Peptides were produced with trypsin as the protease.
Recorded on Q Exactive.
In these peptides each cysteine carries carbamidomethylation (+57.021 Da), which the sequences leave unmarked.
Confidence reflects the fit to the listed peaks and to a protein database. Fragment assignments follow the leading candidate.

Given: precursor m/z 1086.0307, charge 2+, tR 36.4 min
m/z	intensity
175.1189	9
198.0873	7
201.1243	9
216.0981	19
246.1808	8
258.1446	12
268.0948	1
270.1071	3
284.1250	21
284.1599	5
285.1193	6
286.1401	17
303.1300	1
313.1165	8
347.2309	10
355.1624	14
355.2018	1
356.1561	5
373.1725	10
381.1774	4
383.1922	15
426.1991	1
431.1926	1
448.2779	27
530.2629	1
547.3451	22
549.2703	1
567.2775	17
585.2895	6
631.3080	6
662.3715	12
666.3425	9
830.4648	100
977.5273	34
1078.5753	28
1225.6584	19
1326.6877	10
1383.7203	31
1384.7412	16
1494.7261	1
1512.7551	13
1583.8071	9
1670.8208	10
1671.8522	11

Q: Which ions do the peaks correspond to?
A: 246.1808 = y2; 347.2309 = y3; 448.2779 = y4; 547.3451 = y5; 662.3715 = y6; 830.4648 = y8; 977.5273 = y9; 1078.5753 = y10; 1225.6584 = y11; 1326.6877 = y12; 1383.7203 = y13; 1512.7551 = y14; 1583.8071 = y15; 1670.8208 = y16; 286.1401 = b3; 373.1725 = b4; 1494.7261 = y14-H2O; 355.1624 = b4-H2O; 258.1446 = a3; 198.0873 = int SQ-H2O; 201.1243 = int LS; 216.0981 = int SQ; 284.1250 = int PAD; 285.1193 = int SQS-H2O; 303.1300 = int SQS; 383.1922 = int PADV; 431.1926 = int FPAD; 585.2895 = int PADVTT

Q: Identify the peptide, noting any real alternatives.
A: DGLSQSAEGTFTFPADVTTVK (99%)

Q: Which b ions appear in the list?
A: b3 and b4.

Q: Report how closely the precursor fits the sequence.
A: By calculation the m/z is 1086.0288, which means an error of +1.8 ppm.

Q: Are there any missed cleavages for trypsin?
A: No missed sites.

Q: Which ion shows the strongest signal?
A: Assignment for m/z 830.4648: y8, i.e. the last 8 residues (PADVTTVK), charge 1+.